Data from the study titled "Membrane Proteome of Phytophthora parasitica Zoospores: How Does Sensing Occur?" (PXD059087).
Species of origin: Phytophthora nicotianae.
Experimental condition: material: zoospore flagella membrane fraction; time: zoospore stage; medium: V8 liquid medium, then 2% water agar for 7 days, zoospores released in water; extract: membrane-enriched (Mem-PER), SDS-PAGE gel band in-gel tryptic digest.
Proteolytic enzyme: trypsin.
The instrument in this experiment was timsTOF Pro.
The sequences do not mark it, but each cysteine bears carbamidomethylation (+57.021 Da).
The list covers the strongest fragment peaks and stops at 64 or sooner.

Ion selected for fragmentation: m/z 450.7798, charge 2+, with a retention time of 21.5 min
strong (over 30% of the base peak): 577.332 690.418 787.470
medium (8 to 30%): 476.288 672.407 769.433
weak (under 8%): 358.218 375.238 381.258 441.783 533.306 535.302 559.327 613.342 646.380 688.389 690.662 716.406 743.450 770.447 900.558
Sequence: LPLTTSLR, 99%
PTMs: none
Elemental formula: C40H73N11O12
Calculated monoisotopic mass: 899.5440 Da
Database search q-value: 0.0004
Source protein: Crooked neck protein 1 (AM587_10009570, W2M6S9)
Location: 643-650
Fragment ions: y3 375.238; prec-H2O++ 441.783; y4 476.288; y5-H2O 559.327; y5 577.332; y6-H2O 672.407; y6 690.418; y7-NH3 770.447; y7 787.470; prec 900.558